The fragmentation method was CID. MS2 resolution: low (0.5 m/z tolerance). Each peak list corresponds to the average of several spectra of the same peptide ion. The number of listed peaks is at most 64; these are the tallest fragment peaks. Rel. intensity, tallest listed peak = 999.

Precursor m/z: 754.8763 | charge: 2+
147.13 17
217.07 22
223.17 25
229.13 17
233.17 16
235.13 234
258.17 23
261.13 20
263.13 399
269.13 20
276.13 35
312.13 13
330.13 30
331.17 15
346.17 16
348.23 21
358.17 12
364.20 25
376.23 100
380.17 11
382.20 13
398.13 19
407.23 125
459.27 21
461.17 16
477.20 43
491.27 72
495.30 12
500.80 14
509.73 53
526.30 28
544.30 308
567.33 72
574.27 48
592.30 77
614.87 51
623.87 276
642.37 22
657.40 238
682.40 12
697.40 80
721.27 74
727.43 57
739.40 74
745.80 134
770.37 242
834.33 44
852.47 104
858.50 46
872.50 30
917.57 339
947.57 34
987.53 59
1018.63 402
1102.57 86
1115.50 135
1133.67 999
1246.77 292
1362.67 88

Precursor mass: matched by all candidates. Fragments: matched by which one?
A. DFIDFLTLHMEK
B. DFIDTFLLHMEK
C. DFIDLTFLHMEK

B: DFIDTFLLHMEK.

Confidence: 0.99
Fragment ions: y1 147.13, a2 235.13, y2-H2O 258.17, b2 263.13, y2 276.13, a3 348.23, b3 376.23, y3 407.23, y7++ 459.27, b4 491.27, y8++ 509.73, y4-H2O 526.30, y4 544.30, y9++ 567.33, b5-H2O 574.27, b5 592.30, y10-H2O++ 614.87, y10++ 623.87, y5 657.40, y11++ 697.40, b6-H2O 721.27, b6 739.40, prec-H2O++ 745.80, y6 770.37, b7-H2O 834.33, b7 852.47, y7 917.57, b8-H2O 947.57, y8 1018.63, b9 1102.57, y9 1133.67, y10 1246.77, b11 1362.67